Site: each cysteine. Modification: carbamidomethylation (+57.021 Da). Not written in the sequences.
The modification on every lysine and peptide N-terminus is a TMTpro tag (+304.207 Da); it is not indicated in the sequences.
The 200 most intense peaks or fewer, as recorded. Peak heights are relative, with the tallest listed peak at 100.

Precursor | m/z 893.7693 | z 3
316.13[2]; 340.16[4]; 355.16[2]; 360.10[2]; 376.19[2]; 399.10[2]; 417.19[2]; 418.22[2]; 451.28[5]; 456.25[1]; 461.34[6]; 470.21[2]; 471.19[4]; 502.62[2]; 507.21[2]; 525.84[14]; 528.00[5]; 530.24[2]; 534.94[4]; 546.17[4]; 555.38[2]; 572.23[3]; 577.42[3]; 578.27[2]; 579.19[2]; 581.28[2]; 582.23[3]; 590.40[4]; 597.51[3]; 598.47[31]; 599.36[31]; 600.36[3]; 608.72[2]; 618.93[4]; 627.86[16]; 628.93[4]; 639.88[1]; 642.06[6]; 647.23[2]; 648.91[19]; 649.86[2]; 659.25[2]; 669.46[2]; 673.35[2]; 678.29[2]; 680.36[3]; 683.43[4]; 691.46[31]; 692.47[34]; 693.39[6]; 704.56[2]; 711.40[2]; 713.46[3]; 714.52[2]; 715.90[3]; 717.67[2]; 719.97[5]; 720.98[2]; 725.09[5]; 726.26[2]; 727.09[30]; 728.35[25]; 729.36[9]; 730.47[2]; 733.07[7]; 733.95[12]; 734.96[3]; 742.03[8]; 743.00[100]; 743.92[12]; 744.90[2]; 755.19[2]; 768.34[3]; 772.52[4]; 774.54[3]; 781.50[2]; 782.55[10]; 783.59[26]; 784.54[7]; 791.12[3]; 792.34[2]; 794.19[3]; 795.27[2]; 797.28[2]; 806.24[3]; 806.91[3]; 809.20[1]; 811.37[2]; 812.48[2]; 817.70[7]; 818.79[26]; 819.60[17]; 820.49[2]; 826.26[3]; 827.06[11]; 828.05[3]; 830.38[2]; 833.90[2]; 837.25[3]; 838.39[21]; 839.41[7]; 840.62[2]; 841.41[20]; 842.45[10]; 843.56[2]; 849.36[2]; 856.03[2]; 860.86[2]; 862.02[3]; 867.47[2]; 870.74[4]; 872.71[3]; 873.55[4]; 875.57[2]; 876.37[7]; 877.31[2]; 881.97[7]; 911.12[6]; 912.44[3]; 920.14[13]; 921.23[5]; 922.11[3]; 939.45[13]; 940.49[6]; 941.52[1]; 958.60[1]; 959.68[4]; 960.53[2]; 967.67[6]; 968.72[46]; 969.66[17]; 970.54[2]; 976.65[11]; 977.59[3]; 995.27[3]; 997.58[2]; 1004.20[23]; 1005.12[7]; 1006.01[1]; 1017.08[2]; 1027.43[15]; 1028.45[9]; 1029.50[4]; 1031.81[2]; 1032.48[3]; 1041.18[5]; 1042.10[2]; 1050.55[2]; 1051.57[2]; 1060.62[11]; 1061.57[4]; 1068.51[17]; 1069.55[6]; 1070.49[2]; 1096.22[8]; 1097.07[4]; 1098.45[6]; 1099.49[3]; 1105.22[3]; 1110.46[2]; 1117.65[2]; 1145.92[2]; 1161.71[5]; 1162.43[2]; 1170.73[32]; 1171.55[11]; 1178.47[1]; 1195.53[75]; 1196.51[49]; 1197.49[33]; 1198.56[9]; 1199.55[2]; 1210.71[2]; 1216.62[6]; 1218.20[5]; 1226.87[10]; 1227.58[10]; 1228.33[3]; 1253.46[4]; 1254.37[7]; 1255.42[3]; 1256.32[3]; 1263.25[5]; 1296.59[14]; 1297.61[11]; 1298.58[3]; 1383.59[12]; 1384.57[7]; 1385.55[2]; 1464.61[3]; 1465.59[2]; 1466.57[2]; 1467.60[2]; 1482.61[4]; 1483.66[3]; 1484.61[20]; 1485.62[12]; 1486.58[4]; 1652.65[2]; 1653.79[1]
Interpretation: ADSIFTEEGETPAWLEQMIAH (0.99)
Molecular formula: C113[13C]7H180N26[15N]2O39S | Theoretical neutral mass: 2678.2859 Da | Precursor mass error: +0.1 ppm | Intensity explained: 52% | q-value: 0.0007 | Protein: Negative elongation factor C/D (NELFCD, Q8IXH7) | Protein positions: 132-152 | Taxon: Homo sapiens | Termini: one end was not made by the enzyme
Matched peaks: y3+ (340.16), y4+ (471.19), y5+ (599.36), y6+ (728.35), y7+ (841.41), y8+ (1027.43), y9+ (1098.45), y10+ (1195.53), y10++ (598.47), y11+ (1296.59), y11++ (648.91), y13+ (1482.61), y13++ (742.03), b4+ (691.46), b5+ (838.39), b6+ (939.45), b7+ (1068.51), b9++ (627.86), b10+ (1383.59), b10++ (692.47), b11+ (1484.61), b11++ (743.00), b13+ (1652.65), b13++ (827.06), b14++ (920.14), b15++ (976.65), b18++ (1170.73), b19++ (1227.58), y5-NH3+ (582.23), b11-H2O++ (733.95), b12-H2O++ (782.55), y5+ M+1 (600.36), y6+ M+1 (729.36), b5+ M+1 (839.41), y7+ M+1 (842.45), b6+ M+1 (940.49), y8+ M+1 (1028.45), b7+ M+1 (1069.55), y9+ M+1 (1099.49), y10+ M+1 (1196.51), y11+ M+1 (1297.61), b10+ M+1 (1384.57), y13+ M+1 (1483.66), b11+ M+1 (1485.62), b13+ M+1 (1653.79)

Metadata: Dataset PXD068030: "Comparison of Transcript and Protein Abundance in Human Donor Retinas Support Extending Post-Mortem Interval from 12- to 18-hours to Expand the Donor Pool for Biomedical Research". Derived from Homo sapiens. Conditions of this sample: material: retina (macular punch inferior to fovea); mixed in multiplex: post-mortem interval 12 h and 18 h, 7 donors; fraction: high pH fraction 24% acetonitrile. Proteins were subjected to digestion with trypsin. For these measurements the instrument was Orbitrap Eclipse and fragmentation was done by CID. MS2 resolution: low (0.5 m/z tolerance).